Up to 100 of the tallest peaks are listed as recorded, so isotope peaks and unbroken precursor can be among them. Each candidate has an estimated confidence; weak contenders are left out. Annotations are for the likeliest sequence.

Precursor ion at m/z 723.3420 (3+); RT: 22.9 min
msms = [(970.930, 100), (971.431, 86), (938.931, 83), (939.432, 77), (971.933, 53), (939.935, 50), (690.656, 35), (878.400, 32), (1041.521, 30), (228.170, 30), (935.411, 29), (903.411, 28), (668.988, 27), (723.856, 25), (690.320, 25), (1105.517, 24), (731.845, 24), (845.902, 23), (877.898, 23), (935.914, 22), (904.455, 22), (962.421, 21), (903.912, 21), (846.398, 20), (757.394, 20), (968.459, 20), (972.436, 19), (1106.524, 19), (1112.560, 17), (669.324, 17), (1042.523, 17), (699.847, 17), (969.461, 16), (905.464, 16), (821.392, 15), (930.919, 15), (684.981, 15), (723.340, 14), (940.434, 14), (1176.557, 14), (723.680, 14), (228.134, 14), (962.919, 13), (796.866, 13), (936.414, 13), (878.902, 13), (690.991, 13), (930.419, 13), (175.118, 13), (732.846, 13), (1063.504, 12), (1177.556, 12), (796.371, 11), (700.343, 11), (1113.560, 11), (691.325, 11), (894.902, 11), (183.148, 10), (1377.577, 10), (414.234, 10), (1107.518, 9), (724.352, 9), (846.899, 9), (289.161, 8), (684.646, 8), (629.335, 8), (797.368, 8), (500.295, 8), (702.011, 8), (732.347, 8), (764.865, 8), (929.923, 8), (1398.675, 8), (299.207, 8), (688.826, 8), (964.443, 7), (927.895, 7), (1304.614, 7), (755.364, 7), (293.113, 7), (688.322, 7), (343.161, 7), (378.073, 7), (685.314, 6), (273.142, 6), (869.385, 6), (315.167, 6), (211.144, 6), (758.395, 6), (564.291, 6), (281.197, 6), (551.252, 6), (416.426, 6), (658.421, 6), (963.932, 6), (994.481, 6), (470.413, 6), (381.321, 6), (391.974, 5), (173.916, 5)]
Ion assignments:
175.118  y1 +R
289.161  y2 +N
564.291  y4 +M[+15.9949]K
821.392  y6 +QE
968.459  y7 +F
1105.517  y8 +H
1176.557  y9 +A
1304.614  y10 +Q
731.845  y12^2+ +SA
796.371  y13^2+ +E
877.898  y14^2+ +Y
935.411  y15^2+ +D
970.930  y16^2+ +A
690.320  y17^3+ +K
228.170  b2 +VK
299.207  b3 +A
414.234  b4 +D
1063.504  b10
500.295  y4-CH4SO
629.335  y5-CH4SO
757.394  y6-CH4SO
1041.521  y8-CH4SO
1112.560  y9-CH4SO
1398.675  y12-CH4SO
699.847  y12-CH4SO^2+
845.902  y14-CH4SO^2+
869.385  y14-NH3^2+
903.411  y15-CH4SO^2+
938.931  y16-CH4SO^2+
962.421  y16-NH3^2+
211.144  b2-NH3
281.197  b3-H2O
702.011  parent-CH4SO^3+
723.340  parent^3+
315.167  internal KAD
690.656  y17^3+ M+1
690.991  y17^3+ M+2
691.325  y17^3+ M+3
700.343  y12-CH4SO^2+ M+1
723.680  parent^3+ M+1
732.347  y12^2+ M+1
732.846  y12^2+ M+2
758.395  y6-CH4SO M+1
796.866  y13^2+ M+1
797.368  y13^2+ M+2
846.398  y14-CH4SO^2+ M+1
846.899  y14-CH4SO^2+ M+2
878.400  y14^2+ M+1
878.902  y14^2+ M+2
903.912  y15-CH4SO^2+ M+1
935.914  y15^2+ M+1
936.414  y15^2+ M+2
939.432  y16-CH4SO^2+ M+1
939.935  y16-CH4SO^2+ M+2
940.434  y16-CH4SO^2+ M+3
962.919  y16-NH3^2+ M+1
969.461  y7 M+1
971.431  y16^2+ M+1
971.933  y16^2+ M+2
972.436  y16^2+ M+3
1042.523  y8-CH4SO M+1
1106.524  y8 M+1
1107.518  y8 M+2
1113.560  y9-CH4SO M+1
1177.556  y9 M+1
Proposed peptide: VKADYESAQAHFQEM[+15.9949]KNR [99%]
Chemical formula: C92H142N28O31S
Error: -3.4 ppm
Share of listed intensity explained: 80%
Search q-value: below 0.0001
Protein: Secretion protein HlyD family protein (Fjoh_1354, A5FK85)
Residues: 164-181
Observed mass: 2167.004 Da

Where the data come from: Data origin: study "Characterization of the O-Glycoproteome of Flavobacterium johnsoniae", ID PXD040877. Organism: Flavobacterium johnsoniae UW101. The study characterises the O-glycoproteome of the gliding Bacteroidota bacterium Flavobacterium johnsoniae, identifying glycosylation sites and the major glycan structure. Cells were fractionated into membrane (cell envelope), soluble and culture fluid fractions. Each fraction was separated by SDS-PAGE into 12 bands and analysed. Recorded for this sample: strain: UW101; extract: SDS-PAGE gel bands, trypsin digest. Digestion enzyme: trypsin. Spectrometer: Orbitrap Fusion Lumos.